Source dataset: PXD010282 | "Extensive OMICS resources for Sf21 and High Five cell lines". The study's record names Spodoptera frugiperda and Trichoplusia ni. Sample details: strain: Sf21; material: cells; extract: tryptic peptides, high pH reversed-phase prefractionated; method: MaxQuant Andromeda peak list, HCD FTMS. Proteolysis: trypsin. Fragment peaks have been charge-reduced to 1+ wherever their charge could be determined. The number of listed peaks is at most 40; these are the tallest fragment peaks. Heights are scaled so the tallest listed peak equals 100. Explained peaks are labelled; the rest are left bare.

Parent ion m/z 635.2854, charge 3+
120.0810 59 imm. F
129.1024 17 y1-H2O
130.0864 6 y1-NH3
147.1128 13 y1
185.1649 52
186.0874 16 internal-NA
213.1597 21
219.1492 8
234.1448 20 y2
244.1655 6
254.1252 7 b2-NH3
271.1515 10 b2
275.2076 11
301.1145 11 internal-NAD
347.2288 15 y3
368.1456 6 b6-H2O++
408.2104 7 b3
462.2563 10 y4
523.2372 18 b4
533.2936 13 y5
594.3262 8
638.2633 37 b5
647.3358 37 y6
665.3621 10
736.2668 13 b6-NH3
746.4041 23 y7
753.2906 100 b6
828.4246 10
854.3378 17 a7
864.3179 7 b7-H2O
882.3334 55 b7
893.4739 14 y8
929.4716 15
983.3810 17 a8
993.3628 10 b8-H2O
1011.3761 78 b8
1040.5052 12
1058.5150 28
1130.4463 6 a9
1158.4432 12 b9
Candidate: NRHDDDEEFVNADLSK
Certainty: very high, 99%
PTMs: none | Chemical formula: C78H118N24O32 | Intensity explained: 78% | Protein's organism: Spodoptera frugiperda | Neutral mass: 1902.834 Da